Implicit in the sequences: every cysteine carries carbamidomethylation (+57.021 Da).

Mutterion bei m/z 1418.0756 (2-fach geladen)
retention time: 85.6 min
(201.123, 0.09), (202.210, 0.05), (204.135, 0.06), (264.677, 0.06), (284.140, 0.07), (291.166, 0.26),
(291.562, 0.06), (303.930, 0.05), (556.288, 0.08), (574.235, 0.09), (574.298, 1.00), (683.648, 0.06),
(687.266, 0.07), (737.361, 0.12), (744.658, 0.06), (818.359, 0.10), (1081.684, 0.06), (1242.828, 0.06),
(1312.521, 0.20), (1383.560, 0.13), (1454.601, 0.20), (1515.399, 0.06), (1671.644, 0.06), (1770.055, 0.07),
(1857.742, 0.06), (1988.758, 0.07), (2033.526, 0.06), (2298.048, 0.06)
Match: DLEDTMLCSNAMAAGNCDEYPWSGK, 0.90
Mods: only the fixed ones
Error: +2.6 ppm
Matched intensity: 75%
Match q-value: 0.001
Order not fixed by the main ion series: D1-T5, M6-L7, S9-M12, G15-E19, P21-W22, G24-K25
Ion assignments: 204.135 y2; 291.166 y3; 574.298 y5; 737.361 y6; 1312.521 y11; 1383.560 y12; 1454.601 y13; 1857.742 y17; 574.235 b5; 818.359 b7; 556.288 y5-H2O; 687.266 b6-H2O; 201.123 a2; 284.140 internal-PW

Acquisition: Enzyme: trypsin. Spectra were acquired on Q Exactive.